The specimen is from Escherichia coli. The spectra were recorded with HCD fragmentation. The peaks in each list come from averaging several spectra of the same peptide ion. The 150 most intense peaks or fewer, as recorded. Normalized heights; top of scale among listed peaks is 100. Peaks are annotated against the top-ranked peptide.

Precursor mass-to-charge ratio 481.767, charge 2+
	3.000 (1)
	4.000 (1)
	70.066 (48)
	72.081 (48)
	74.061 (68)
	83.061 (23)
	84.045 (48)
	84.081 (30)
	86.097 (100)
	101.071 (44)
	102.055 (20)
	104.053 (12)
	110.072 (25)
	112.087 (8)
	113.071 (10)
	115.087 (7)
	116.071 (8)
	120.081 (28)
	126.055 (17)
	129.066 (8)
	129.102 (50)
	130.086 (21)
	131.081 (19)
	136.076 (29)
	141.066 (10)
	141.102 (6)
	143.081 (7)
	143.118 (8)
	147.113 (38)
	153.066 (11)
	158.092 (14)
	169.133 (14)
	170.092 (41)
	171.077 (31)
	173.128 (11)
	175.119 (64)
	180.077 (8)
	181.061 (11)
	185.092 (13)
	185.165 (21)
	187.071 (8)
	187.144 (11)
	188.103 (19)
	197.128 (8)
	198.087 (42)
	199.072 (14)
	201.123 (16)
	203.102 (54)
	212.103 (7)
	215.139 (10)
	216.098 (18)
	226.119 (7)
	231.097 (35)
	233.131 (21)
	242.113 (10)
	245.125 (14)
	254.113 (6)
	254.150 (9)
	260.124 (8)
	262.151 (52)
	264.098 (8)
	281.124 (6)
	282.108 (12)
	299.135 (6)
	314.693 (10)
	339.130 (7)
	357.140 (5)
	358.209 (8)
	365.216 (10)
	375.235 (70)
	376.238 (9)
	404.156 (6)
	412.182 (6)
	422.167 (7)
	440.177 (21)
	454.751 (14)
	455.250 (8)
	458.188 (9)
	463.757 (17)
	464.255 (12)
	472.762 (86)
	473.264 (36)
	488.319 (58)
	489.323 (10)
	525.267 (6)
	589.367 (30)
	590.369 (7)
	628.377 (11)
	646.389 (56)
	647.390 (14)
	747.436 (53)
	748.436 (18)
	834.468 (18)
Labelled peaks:
- y1, 175.12
- y2, 262.15
- y3, 375.24
- y4, 488.32
- y5, 589.37
- y6, 646.39
- y7, 747.44
- y8, 834.47
- b2, 216.10
- y1-NH3, 158.09
- y2-NH3, 245.13
- y3-NH3, 358.21
- y6-H2O, 628.38
- y6-H2O²⁺, 314.69
- y7-H2O²⁺, 365.22
- b2-H2O, 198.09
- b2-NH3, 199.07
- b3-H2O, 299.14
- b4-NH3, 357.14
- b5-NH3, 458.19
- a1, 101.07
- a2, 188.10
- precursor-H2O²⁺, 472.76
- int. LS-CO, 173.13
- int. TL-CO, 187.14
- int. TL-H2O, 197.13
- int. LS, 201.12
- int. TL, 215.14
- int. TGT-H2O, 242.11
- int. TGT, 260.12
- immonium T, 74.06
- immonium Q-NH3, 84.05
- immonium L/I, 86.10
- immonium R-NH3, 112.09
- y3 isotope, 376.24
- precursor-H2O²⁺ isotope, 473.26
- y4 isotope, 489.32
- y5 isotope, 590.37
- y6 isotope, 647.39
- y7 isotope, 748.44
Putative IDs:
  QSTGTLLSR (prob. 99%)
PTMs: none | Molecular formula: C39H71N13O15 | Monoisotopic mass: 961.5193 Da | Cleavages seen: 8 of 8 | Source protein: ATP-dependent lipid A-core flippase (msbA, P60752) | Residues: 119-127 | Protein's organism: Escherichia coli | Order taken from the database: none